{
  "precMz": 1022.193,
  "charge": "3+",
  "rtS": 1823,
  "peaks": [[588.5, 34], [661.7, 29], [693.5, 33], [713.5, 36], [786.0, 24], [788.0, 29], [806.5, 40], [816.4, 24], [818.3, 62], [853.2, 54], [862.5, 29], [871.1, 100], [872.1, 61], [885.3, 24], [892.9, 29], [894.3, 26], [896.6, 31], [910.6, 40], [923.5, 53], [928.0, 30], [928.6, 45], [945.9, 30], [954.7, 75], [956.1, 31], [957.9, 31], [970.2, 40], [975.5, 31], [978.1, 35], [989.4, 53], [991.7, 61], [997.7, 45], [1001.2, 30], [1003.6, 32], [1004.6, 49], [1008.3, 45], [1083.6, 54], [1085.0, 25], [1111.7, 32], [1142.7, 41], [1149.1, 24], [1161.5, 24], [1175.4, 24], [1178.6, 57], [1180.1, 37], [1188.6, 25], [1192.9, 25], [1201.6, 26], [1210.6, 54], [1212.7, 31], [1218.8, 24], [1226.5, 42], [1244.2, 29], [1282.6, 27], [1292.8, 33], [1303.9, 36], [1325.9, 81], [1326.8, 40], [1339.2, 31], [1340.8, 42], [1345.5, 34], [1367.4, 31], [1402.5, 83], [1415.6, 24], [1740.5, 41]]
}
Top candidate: SGLLAGDRLVEVN(+0.98)GENVEKETHQQVVSR
Certainty: tentative, 45%
Next best: SGLLAGDRLVEVNGEN(+0.98)VEKETHQQVVSR - doubtful, 25%
Too few site-determining ions to place the modification firmly.
Observed mass: 3063.557 Da
Assignments (best match): 588.5 (y5) | 661.7 (b19^3) | 928.0 (y16^2 or b18^2) | 954.7 (y8) | 991.7 (b19^2) | 1083.6 (y9) | 1111.7 (b11) | 1175.4 (b22^2) | 1192.9 (b12-18) | 1210.6 (b12) | 1226.5 (y21^2) | 1325.9 (b13) | 1326.8 (b13+i) | 1340.8 (y11) | 1402.5 (b26^2)

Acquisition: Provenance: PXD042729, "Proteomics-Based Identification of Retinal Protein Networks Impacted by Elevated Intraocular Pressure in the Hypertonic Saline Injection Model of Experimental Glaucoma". Origin (species): Rattus norvegicus. Sample conditions: strain: Brown Norway; material: retina; health: ocular hypertension; treatment: hypertonic saline episcleral vein injection; time: 3 weeks after ocular hypertension. Protease used: trypsin. Instrument = LTQ Orbitrap Velos. Fragments were measured at unit resolution, so match them within 0.5 m/z.